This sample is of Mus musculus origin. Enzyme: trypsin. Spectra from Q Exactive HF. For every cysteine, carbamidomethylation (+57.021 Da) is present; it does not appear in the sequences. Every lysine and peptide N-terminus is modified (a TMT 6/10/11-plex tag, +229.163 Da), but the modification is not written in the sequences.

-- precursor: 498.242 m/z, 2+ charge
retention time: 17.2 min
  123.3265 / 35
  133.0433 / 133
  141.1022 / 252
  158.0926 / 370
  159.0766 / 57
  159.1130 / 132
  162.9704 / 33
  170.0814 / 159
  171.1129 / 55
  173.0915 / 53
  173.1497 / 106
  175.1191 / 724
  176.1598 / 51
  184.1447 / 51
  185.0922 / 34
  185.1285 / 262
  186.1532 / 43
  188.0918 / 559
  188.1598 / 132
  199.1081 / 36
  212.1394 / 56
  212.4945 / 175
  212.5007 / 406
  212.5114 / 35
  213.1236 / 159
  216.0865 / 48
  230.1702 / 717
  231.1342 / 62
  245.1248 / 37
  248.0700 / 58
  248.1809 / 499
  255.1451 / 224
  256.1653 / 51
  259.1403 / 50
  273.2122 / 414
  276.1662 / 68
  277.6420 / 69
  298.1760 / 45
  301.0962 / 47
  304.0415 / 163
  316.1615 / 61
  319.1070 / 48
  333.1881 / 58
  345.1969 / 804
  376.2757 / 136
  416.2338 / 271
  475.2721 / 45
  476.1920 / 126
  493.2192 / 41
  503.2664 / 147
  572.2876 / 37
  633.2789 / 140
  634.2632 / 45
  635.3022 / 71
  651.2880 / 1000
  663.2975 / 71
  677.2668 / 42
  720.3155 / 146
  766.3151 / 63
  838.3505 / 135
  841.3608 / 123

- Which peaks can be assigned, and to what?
  133.0433 immonium C(cam)
158.0926 y_1-NH3
159.0766 internal AS
175.1191 y_1
230.1702 whole tag
248.0700 internal SC
259.1403 y_2-NH3
276.1662 y_2
301.0962 internal ASC-H2O
316.1615 y_3-NH3
319.1070 internal ASC
333.1881 y_3
345.1969 b_1
416.2338 b_2
475.2721 a_3
476.1920 y_4-NH3
493.2192 y_4
503.2664 b_3
633.2789 y_6-H2O
634.2632 y_6-NH3
635.3022 a_4
651.2880 y_6
663.2975 b_4
720.3155 b_5

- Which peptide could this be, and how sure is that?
  N[Deamidated]ASCGTR - secure

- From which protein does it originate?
  Protein transport protein Sec61 subunit beta (Sec61b, Q9CQS8), residues 36 to 42.

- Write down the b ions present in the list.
  b1, b2, b3, b4 and b5.

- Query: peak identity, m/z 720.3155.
  The signal at m/z 720.3155 corresponds to b_5, namely the first 5 residues (NASCG), charge 1+.